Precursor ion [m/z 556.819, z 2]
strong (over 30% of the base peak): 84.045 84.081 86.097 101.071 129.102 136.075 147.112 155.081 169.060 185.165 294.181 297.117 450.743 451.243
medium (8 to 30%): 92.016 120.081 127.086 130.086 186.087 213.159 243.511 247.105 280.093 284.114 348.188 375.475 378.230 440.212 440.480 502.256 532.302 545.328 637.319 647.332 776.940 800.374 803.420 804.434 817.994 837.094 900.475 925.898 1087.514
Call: VLPGVDALSNK (99%)
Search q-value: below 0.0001 | Protein's organism: Diaphorina citri | Residues whose order the peaks leave open: V1-L2, G4-V5, A7-L8, S9-N10
Fragment assignments: imm(L/I) at 86.097, y1-H2O at 129.102, a2 at 185.165, y9++ at 450.743, y1 at 147.112, imm(K-NH3) at 84.081, y8 at 803.420, b2 at 213.159, y9 at 900.475, y1-NH3 at 130.086, y6 at 647.332, y5 at 532.302, y3 at 348.188, internal PGVDA at 440.212

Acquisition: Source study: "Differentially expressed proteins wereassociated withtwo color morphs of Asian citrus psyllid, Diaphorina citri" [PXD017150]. The biological source of the sample is Diaphorina citri. The protein sample was treated with trypsin for digestion. What were the spectra measured on? Q Exactive.